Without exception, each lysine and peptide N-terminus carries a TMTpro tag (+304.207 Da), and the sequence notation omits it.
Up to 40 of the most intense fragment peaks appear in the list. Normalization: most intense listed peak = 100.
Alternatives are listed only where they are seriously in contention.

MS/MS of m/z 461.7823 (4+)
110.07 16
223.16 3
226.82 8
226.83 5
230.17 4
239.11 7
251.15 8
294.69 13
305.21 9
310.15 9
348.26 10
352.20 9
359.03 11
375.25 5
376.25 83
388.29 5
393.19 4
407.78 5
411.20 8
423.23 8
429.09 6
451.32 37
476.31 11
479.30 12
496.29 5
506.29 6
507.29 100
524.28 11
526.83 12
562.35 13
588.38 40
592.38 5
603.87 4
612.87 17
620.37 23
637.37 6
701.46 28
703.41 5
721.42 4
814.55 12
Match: AMITATHLLHK
How sure: firm
Also possible: none in contention
Molecular formula: C71[13C]14H144N18[15N]4O20S; Theoretical neutral mass: 1843.0999 Da; Precursor error: +0.1 ppm; Matched intensity: 87%; Bonds covered: 10 of 10; Organism: Bdellovibrio bacteriovorus; Neutral mass: 1843.100 Da
What each peak is:
| m/z | ion |
|---|---|
| 110.07 | H immonium |
| 223.16 | HL-CO internal |
| 239.11 | TH internal |
| 251.15 | HL internal |
| 294.69 | y2^2 |
| 305.21 | whole tag |
| 310.15 | ATH internal |
| 348.26 | a1 |
| 352.20 | THL internal |
| 376.25 | b1 |
| 407.78 | y4^2 |
| 411.20 | TATH internal |
| 423.23 | ATHL internal |
| 451.32 | y1 |
| 476.31 | y5^2 |
| 479.30 | a2 |
| 507.29 | b2 |
| 526.83 | y6^2 |
| 562.35 | y7^2 |
| 588.38 | y2 |
| 592.38 | a3 |
| 603.87 | y8-H2O^2 |
| 612.87 | y8^2 |
| 620.37 | b3 |
| 701.46 | y3 |
| 703.41 | b4-H2O |
| 721.42 | b4 |
| 814.55 | y4 |

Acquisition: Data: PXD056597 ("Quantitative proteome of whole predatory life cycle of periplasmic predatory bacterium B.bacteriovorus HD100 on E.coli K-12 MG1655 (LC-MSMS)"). The sample was sourced from Bdellovibrio bacteriovorus HD100. Sample details: strain: HD100 and K-12 MG1655; material: cell pellet; genotype: wild type; medium: Ca/HEPES buffer. The digesting enzyme was trypsin. What were the spectra measured on? Orbitrap Fusion Lumos.